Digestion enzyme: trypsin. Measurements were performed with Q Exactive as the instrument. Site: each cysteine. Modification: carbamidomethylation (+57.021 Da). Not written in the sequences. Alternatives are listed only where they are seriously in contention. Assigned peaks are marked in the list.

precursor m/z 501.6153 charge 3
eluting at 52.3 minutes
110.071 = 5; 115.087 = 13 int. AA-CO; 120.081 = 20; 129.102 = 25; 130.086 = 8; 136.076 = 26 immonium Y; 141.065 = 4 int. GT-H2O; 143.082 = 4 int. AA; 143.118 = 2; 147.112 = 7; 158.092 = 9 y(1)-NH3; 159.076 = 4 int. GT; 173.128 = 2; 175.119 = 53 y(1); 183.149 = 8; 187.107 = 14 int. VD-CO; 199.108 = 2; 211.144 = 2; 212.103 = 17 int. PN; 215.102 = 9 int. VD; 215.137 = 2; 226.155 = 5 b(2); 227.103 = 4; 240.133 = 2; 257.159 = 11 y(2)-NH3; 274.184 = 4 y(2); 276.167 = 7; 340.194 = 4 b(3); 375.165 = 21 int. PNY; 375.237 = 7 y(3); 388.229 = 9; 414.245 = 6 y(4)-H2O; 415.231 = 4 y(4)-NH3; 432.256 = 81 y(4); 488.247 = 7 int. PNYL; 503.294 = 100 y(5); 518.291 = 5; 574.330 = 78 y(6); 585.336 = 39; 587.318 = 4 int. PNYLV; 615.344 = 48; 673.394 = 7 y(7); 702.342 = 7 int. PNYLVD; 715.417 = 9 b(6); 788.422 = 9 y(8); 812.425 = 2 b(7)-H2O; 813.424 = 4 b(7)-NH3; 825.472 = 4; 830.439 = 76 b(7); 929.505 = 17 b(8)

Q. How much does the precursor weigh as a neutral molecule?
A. 1501.824 Da, the result of (m/z minus 1.00728) times 3.

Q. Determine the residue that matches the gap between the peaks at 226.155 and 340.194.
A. The distance between the peaks is 114.039, which fits the residue mass of asparagine (N), 114.043.

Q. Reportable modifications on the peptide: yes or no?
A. Negative.

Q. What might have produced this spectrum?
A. KPNYLVDVAAGTVR (prob. 99%)

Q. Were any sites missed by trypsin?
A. No missed cleavages.